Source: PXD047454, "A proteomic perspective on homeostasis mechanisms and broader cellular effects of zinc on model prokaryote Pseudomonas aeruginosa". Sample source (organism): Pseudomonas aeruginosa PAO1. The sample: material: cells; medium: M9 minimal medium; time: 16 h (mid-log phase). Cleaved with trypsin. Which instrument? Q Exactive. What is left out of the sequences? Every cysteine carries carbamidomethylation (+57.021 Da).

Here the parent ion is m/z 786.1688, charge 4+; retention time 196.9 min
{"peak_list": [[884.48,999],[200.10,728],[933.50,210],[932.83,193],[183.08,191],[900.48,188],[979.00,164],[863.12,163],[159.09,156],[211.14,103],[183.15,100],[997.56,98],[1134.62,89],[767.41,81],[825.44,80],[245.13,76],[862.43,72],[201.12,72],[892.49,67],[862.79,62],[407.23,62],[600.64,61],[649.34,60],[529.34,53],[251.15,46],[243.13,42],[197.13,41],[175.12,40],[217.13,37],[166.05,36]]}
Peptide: AQFPLIGDPTHQLTNAFGVHIPEEGLALR
Match probability: 90%
PTMs: none
Molecular formula: C143H221N39O41
Calculated mass: 3140.6407 Da
Precursor error: +1.7 ppm
Matched intensity: 59%
Protein match: Alkyl hydroperoxide reductase C (ahpC, Q02UU0)
Protein's organism: Pseudomonas aeruginosa
Peak assignments: y(1) = 175.12; b(2)-17 = 183.08; int. PL-28 = 183.15; b(2) = 200.10; int. PL = 211.14; int. FP-28 = 217.13; int. FP = 245.13; int. HI = 251.15; y(21)(3+) = 767.41; y(8) = 884.48; y(9) = 997.56; y(10) = 1134.62